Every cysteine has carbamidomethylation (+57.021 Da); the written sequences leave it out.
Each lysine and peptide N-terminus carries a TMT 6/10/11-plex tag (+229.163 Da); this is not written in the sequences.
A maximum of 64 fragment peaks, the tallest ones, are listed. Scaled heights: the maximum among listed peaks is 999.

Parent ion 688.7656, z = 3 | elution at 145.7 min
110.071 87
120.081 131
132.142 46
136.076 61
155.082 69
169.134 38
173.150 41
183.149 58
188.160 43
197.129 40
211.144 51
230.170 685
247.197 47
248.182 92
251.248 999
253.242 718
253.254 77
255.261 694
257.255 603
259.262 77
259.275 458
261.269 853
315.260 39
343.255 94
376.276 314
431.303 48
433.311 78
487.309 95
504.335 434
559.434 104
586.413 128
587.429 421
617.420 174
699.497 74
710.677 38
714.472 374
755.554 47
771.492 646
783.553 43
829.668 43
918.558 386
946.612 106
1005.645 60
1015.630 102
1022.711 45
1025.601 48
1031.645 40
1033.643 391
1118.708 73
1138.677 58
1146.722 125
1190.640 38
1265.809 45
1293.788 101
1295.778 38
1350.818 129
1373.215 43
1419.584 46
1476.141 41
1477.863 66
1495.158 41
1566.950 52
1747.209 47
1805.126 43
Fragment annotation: 376.276 y1 +K | 504.335 y2 +Q | 617.420 y3 +L | 714.472 y4 +P | 771.492 y5 +G | 918.558 y6 +F | 1031.645 y7 +I | 1477.863 y11 | 587.429 b1 +K | 783.553 b3 +PV | 946.612 b4 +Y | 1033.643 b5 +S | 1146.722 b6 +I | 1293.788 b7 +F | 1350.818 b8 +G | 487.309 y2-NH3 | 1015.630 b5-H2O | 559.434 a1 | 755.554 a3 | 1005.645 a5 | 1265.809 a7 | 120.081 imm(F) | 136.076 imm(Y) | 230.170 tag ion
Suggested sequence: KPVYSIFGPLQK (confidence 99%)
Modifications: only the fixed ones
Molecular formula: C91[13C]12H165N18[15N]3O22
Monoisotopic mass: 2063.2752 Da
Precursor mass error: -0.1 ppm
Species: Mytilus galloprovincialis
Precursor neutral mass: 2063.275 Da
Residues the ladder does not order: P2-V3

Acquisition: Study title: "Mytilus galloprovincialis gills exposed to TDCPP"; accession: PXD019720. Taxonomy: Mytilus galloprovincialis. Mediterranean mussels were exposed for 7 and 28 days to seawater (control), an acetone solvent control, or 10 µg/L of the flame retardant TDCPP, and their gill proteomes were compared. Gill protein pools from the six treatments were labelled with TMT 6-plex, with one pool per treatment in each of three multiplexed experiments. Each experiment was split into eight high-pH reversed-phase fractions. The sample: run type: fraction series; material: gills; mixed conditions: control, solvent control (acetone) and TDCPP 10 µg/L at 7 and 28 days; extract: high pH reversed-phase peptide fraction; fraction: fraction 8. The proteins were cleaved with trypsin. Spectra from LTQ Orbitrap Elite.